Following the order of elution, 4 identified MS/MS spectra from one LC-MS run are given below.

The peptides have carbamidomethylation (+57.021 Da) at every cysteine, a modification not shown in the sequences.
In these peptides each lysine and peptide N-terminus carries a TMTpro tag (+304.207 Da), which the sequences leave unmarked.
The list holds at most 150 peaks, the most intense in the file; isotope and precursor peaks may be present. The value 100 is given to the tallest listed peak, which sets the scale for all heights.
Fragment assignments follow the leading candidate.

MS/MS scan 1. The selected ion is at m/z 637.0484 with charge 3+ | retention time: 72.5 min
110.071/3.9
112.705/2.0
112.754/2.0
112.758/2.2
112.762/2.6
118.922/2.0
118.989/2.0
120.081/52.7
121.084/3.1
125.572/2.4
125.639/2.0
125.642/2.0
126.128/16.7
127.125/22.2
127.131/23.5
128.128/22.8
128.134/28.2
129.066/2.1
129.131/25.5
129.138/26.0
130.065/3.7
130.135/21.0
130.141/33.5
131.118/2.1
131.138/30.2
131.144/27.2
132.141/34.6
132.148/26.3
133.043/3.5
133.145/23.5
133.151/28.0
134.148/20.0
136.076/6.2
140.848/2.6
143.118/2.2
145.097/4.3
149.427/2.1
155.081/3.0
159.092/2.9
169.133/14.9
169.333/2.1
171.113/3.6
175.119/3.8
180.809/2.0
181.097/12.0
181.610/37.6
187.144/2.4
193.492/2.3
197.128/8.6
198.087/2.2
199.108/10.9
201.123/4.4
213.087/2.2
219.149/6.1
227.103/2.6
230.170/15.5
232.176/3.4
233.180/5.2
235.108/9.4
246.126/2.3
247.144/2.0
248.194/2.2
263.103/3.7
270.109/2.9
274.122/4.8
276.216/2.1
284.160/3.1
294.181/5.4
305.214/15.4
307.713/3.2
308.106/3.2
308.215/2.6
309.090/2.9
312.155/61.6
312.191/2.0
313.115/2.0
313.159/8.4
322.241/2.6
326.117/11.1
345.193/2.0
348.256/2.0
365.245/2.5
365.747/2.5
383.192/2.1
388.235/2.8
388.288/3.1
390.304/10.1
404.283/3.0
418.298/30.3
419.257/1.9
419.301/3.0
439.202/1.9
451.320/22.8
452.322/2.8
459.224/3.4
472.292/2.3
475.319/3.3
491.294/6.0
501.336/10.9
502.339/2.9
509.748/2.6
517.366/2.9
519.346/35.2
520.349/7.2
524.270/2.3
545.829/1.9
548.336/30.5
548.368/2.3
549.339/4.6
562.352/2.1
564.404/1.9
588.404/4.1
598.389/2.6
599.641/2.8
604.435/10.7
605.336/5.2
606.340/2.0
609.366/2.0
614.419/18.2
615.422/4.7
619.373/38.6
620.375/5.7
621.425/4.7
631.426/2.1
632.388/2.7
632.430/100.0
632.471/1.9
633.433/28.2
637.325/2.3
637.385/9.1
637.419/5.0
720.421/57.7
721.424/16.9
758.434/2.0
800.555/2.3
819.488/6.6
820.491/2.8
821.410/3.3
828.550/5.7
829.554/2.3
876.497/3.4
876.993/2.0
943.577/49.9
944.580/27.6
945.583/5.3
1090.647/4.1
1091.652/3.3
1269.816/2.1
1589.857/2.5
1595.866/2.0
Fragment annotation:
mz,ion
451.32,y1+
548.34,y2+
619.37,y3+
720.42,y4+
819.49,y5+
418.30,b1+
519.35,b2+
632.43,b3+
828.55,b5+
943.58,b6+
1090.65,b7+
501.34,b2-H2O+
614.42,b3-H2O+
390.30,a1+
604.44,a3+
800.56,a5+
169.13,internal-PV-CO
197.13,internal-PV
201.12,internal-VT
219.15,internal-FV-CO
235.11,internal-DF-CO
247.14,internal-FV
263.10,internal-DF
270.11,internal-TAD[-18.0106]
294.18,internal-TLP-H2O
312.16,internal-PVD
312.19,internal-TLP
459.22,internal-PVDF
120.08,immonium F
305.21,whole tag
126.13,reporter ion
127.13,reporter ion
127.13,reporter ion
128.13,reporter ion
128.13,reporter ion
129.13,reporter ion
129.14,reporter ion
130.14,reporter ion
130.14,reporter ion
131.14,reporter ion
131.14,reporter ion
132.14,reporter ion
132.15,reporter ion
133.15,reporter ion
133.15,reporter ion
134.15,reporter ion
121.08,immonium F isotope
313.16,internal-PVD isotope
419.30,b1+ isotope
452.32,y1+ isotope
502.34,b2-H2O+ isotope
520.35,b2+ isotope
549.34,y2+ isotope
615.42,b3-H2O+ isotope
620.38,y3+ isotope
633.43,b3+ isotope
721.42,y4+ isotope
820.49,y5+ isotope
829.55,b5+ isotope
944.58,b6+ isotope
945.58,b6+ 2nd isotope
1091.65,b7+ isotope
Matches:
  ITLPVDFVTAD[-18.0106]K | 90%
Order not shown by the fragments: P4-V5

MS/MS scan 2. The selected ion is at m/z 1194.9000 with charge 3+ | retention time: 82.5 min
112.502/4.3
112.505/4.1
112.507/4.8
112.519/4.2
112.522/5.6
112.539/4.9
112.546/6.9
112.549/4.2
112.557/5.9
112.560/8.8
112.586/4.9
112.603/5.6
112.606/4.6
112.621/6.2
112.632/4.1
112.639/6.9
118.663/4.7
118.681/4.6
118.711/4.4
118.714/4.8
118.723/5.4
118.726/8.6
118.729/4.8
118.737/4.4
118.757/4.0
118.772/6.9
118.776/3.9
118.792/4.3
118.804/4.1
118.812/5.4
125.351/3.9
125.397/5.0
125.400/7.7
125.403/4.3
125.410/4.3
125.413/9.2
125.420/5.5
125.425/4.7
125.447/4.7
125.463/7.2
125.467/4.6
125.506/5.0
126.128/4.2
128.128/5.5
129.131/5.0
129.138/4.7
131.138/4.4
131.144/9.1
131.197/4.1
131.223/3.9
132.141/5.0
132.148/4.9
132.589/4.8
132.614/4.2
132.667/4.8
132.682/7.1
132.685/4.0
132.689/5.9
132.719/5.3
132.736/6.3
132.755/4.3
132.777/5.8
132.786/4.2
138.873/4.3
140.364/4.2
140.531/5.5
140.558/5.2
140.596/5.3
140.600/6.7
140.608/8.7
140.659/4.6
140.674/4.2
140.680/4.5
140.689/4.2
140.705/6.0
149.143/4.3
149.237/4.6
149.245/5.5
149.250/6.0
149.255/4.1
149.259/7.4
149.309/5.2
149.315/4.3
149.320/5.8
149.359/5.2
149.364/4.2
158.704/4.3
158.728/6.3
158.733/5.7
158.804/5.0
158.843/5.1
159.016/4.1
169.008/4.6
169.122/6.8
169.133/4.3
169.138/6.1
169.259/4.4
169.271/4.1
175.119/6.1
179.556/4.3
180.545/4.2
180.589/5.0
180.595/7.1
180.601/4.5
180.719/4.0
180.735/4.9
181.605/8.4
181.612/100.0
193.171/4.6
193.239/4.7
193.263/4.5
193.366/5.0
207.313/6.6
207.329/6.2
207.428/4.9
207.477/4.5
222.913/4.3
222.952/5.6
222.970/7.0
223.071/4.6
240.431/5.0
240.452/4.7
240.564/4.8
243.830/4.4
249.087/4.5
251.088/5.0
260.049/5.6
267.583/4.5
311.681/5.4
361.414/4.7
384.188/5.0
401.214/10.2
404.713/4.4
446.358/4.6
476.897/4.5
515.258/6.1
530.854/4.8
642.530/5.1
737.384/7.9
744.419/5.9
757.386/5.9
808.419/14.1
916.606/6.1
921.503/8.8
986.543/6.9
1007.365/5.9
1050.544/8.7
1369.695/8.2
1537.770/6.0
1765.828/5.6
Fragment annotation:
mz,ion
175.12,y1+
401.21,y3+
515.26,y4+
757.39,y6+
1369.70,y12+
737.38,b4+
808.42,b5+
921.50,b6+
1050.54,b7+
384.19,y3-NH3+
744.42,b5-CH4SO+
986.54,b7-CH4SO+
126.13,reporter ion
128.13,reporter ion
129.13,reporter ion
129.14,reporter ion
131.14,reporter ion
131.14,reporter ion
132.14,reporter ion
132.15,reporter ion
Matches:
  M[+15.9949]AVDALEYDESAEDANPAGALEEILENPER picked at isotope +1 | 90%
Order not shown by the fragments: M1-D4, Y8-A18, G19-I24, L25-E26, P28-E29

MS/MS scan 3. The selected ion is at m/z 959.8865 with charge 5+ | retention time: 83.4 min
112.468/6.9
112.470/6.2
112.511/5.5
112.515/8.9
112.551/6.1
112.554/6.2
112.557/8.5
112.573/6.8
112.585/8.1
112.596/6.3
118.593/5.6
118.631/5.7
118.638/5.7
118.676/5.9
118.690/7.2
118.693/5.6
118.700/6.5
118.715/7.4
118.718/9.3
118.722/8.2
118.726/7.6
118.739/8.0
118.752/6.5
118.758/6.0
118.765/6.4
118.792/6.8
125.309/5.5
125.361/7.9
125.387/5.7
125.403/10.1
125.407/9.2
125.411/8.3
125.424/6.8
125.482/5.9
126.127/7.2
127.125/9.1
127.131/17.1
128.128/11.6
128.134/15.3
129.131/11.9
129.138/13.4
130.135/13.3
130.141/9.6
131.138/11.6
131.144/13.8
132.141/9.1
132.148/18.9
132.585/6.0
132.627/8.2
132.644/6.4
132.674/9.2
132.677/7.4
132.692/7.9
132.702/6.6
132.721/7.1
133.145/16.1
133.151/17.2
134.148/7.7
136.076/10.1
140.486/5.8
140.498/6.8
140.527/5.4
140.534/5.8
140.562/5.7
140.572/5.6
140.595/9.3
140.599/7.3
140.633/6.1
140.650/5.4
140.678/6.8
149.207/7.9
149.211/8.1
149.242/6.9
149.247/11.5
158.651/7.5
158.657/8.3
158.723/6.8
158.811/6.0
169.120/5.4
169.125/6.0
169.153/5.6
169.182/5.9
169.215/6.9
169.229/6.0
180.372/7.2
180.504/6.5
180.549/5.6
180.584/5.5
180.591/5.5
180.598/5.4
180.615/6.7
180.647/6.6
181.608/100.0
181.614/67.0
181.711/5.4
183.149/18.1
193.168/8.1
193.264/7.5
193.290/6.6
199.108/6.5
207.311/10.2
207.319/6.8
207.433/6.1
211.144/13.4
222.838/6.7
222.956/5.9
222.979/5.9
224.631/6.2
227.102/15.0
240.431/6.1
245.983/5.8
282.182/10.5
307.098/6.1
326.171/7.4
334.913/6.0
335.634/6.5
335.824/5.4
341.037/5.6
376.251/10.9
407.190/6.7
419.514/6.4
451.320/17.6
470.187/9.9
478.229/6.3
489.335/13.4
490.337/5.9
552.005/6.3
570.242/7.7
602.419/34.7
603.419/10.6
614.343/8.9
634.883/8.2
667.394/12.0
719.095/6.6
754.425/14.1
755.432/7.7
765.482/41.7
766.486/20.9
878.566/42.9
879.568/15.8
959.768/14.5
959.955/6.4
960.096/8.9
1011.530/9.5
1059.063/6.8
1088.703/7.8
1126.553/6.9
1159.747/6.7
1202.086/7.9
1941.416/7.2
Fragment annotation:
mz,ion
451.32,y1+
667.39,y3+
754.43,y4+
1011.53,y7+
1126.55,y8+
376.25,b1+
489.34,b2+
602.42,b3+
765.48,b4+
878.57,b5+
1088.70,b7+
1159.75,b8+
282.18,internal-PIA
326.17,internal-PEV
407.19,internal-PPPD
470.19,internal-PEEN
478.23,internal-PPPDA
570.24,internal-PEVED
136.08,immonium Y
126.13,reporter ion
127.13,reporter ion
127.13,reporter ion
128.13,reporter ion
128.13,reporter ion
129.13,reporter ion
129.14,reporter ion
130.14,reporter ion
130.14,reporter ion
131.14,reporter ion
131.14,reporter ion
132.14,reporter ion
132.15,reporter ion
133.15,reporter ion
133.15,reporter ion
134.15,reporter ion
490.34,b2+ isotope
603.42,b3+ isotope
755.43,y4+ isotope
766.49,b4+ isotope
879.57,b5+ isotope
Matches:
  ALLYLPIAPEVEDPEENPYGPPPDAVQTSLM[+15.9949]DEGASSEK picked at isotope +2 | 85%
  something else | 15%
Order not shown by the fragments: P6-I7, P9-M31, E33-A35, S37-E38

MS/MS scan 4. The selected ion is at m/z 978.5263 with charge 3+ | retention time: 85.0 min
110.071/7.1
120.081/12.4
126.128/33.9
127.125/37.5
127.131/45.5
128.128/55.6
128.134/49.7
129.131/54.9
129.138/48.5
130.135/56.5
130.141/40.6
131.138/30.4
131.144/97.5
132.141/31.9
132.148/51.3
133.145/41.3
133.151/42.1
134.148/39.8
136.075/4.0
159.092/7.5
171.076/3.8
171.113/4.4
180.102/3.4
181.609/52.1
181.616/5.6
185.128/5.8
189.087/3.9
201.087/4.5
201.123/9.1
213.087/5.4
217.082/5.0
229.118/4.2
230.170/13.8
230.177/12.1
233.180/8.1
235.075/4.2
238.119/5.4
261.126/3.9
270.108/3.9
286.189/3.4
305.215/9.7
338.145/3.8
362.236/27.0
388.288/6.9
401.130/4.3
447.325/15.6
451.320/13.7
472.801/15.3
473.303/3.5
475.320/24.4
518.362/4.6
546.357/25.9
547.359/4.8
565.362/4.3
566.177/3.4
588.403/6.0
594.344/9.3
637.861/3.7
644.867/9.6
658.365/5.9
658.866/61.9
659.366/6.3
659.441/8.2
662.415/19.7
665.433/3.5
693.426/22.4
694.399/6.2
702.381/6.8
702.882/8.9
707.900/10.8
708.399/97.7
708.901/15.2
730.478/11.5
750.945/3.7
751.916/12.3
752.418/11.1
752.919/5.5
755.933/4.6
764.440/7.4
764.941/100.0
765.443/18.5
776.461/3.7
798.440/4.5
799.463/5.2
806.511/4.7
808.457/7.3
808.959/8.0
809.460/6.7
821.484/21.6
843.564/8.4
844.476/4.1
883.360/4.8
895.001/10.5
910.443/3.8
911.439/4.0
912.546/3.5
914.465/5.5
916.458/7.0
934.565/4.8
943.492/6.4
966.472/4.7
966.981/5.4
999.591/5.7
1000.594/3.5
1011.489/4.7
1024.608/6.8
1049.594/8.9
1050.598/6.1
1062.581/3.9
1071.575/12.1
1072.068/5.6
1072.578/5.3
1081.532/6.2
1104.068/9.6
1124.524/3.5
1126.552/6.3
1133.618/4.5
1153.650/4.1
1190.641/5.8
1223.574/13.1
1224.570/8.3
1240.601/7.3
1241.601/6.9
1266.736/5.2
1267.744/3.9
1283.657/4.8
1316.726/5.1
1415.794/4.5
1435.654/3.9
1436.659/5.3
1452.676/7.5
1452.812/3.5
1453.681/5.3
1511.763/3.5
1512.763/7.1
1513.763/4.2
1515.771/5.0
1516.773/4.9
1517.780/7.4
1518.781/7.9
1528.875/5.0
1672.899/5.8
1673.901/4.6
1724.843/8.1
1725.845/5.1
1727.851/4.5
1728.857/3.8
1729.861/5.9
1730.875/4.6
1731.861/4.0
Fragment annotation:
mz,ion
451.32,y1+
565.36,y2+
662.42,y3+
776.46,y4+
1153.65,y7+
1266.74,y8+
1452.81,y9+
1672.90,y11+
362.24,b1+
475.32,b2+
546.36,b3+
693.43,b4+
806.51,b5+
934.57,b6+
1049.59,b7+
447.33,a2+
518.36,a3+
665.43,a4+
270.11,internal-PDG
120.08,immonium F
136.08,immonium Y
159.09,immonium W
305.22,whole tag
126.13,reporter ion
127.13,reporter ion
127.13,reporter ion
128.13,reporter ion
128.13,reporter ion
129.13,reporter ion
129.14,reporter ion
130.14,reporter ion
130.14,reporter ion
131.14,reporter ion
131.14,reporter ion
132.14,reporter ion
132.15,reporter ion
133.15,reporter ion
133.15,reporter ion
134.15,reporter ion
547.36,b3+ isotope
1050.60,b7+ isotope
1267.74,y8+ isotope
1673.90,y11+ isotope
Matches:
  GLAFIQDPDGYWIEILNPNK with a sodium ion in place of a proton (+21.982 Da) (unlocalised) | 90%

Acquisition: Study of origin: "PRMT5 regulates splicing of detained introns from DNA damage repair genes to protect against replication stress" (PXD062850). The sample originates from Homo sapiens. Conditions of this sample: material: Merkel cell carcinoma cells. The peptides result from digestion with trypsin. Instrument: Orbitrap Eclipse (fragmentation by HCD).